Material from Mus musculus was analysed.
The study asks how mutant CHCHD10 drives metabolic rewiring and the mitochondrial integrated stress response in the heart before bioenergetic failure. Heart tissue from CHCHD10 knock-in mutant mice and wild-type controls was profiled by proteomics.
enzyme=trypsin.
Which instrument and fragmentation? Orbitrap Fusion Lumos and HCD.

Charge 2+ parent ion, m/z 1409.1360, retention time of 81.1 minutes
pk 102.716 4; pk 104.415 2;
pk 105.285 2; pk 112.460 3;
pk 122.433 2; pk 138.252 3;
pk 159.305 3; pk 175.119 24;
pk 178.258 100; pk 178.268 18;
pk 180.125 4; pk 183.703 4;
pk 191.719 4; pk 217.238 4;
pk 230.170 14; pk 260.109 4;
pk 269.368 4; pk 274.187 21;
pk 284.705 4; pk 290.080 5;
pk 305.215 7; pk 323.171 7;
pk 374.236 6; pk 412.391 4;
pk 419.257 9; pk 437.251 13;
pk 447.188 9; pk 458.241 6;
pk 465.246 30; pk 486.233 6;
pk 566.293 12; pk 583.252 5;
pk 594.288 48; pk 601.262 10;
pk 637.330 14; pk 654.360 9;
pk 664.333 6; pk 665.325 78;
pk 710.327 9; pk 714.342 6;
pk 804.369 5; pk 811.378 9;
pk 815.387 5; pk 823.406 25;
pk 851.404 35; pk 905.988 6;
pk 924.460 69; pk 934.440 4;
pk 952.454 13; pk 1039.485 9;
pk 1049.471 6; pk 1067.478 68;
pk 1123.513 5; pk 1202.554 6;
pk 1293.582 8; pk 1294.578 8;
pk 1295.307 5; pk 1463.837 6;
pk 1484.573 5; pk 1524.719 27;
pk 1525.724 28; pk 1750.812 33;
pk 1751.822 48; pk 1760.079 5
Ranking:
1) (+304.21)-C(+57.02)EAWTDPEPGPAYDLTFC(+57.02)EVR (90%)
PTMs: a TMTpro tag on the N-terminus, carbamidomethylation on C1 and carbamidomethylation on C18
Monoisotopic mass: 2816.2747 Da
Precursor error: -6.1 ppm
Backbone bonds with an ion: 15 of 20
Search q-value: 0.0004
Protein match: Myomesin 2 (Myom2, Q14BI5)
Species: Mus musculus
Residues whose order the peaks leave open: P7-E8, G10-A12, F17-E19
Fragment annotation: 665.325 b3; 924.460 y7; 1067.478 b6; 1751.822 y15 isotope; 594.288 b2; 851.404 b4; 1750.812 y15; 465.246 b1; 1525.724 y13 isotope; 1524.719 y13; 823.406 a4; 175.119 y1; 274.187 y2; 637.330 a3; 437.251 a1; 952.454 b5; 566.293 a2; 601.262 int PGPAYD; 1039.485 y8; 710.327 y5; 811.378 y6; 447.188 int PAYD; 1294.578 b8 isotope; 1293.582 b8; 323.171 int PGPA; 305.215 tag ion; 714.342 y12^2; 1202.554 y9; 486.233 int PGPAY; 1049.471 b6-H2O; 290.080 int C(+57.02)E; 934.440 b5-H2O